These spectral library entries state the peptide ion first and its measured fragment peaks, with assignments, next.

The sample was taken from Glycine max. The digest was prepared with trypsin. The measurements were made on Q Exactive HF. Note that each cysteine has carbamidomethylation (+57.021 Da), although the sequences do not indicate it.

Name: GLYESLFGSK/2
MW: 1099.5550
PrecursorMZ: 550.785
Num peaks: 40
84.0812 4 K-NH3 immonium
86.0969 41 L/I immonium
91.0546 2
101.0715 2
102.0553 2 E immonium
118.0689 5
119.0492 3
120.0809 8 F immonium
129.1023 7 y1-H2O
130.0865 3 y1-NH3
136.0756 100 Y immonium
143.1179 69 a2
147.0441 3
147.1124 5 y1
159.0914 3
161.0741 2
171.1127 11 b2
173.1285 2 int. SL-CO
201.1229 2 int. SL
202.0863 2
216.1342 2 y2-H2O
234.1446 8 y2
249.1595 2
265.1180 15 int. YE-CO
291.1660 17 y3
293.1127 12 int. YE
312.1543 3 int. ESL-H2O
330.1672 2 int. ESL
334.1747 2 b3
362.1346 3 int. YES-H2O
380.1450 5 int. YES
420.2225 2 y4-H2O
438.2344 21 y4
475.2182 2
497.3074 3
522.2654 2
638.3500 28 y6
749.3829 6 y7-H2O
767.3917 18 y7
930.4559 16 y8
Reliability: confident, 99%

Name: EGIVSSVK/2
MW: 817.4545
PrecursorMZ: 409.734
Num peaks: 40
69.0707 4
70.0661 4
72.0815 72 V immonium
84.0450 11 E-H2O immonium
84.0812 8 K-NH3 immonium
86.0969 100 L/I immonium
101.0714 2
102.0554 10 a1
129.1022 17 y1-H2O
130.0862 11 y1-NH3
136.0757 2
141.0660 3
143.1177 8 int. GI-CO
147.1126 27 y1
159.1125 4 int. VS-CO
169.0605 9 b2-H2O
171.1122 3 int. GI
173.1284 4
175.1189 4
180.1019 3
185.1646 6
187.0712 5 b2
187.1068 4 int. VS
201.1231 11
227.1027 2
246.1806 11 y2
254.1497 12
256.1287 10 int. VSS-H2O
258.1447 3
270.1236 2
274.1400 3 int. VSS
282.1443 3 b3-H2O
333.2124 9 y3
353.2177 3
399.2096 3
402.2355 3 y4-H2O
420.2446 47 y4
502.2501 3
519.3135 25 y5
590.3231 4
Reliability: confident, 99%

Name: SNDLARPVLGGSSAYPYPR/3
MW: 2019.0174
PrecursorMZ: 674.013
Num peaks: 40
157.0607 12
157.0971 11
169.1333 55 int. PV-CO
175.1190 11 y1
185.0920 14
197.1286 11 int. PV
202.0820 26 b2
217.1368 37
244.0922 10
255.1444 21 y2-NH3
266.6470 10 y4++
268.1291 18
272.1722 19 y2
317.1092 29 b3
431.2607 12
502.3001 12
532.2874 100 y4
551.2873 29
620.2776 11
630.3563 43
657.3314 15 b6
682.4230 10
695.3489 36 y5
766.3800 24 y6
769.4585 10
796.4251 12
816.4346 26
852.4660 12 y16++
852.9648 17 y16++ M+1
853.4438 26 b8
854.4355 13
909.9734 11 y17++
910.4806 17 y17++ M+1
917.4804 18
932.5212 10
1004.5131 24
1047.5477 19
1054.5065 16 y10
1055.4889 14
1101.5657 37
Reliability: confident, 99%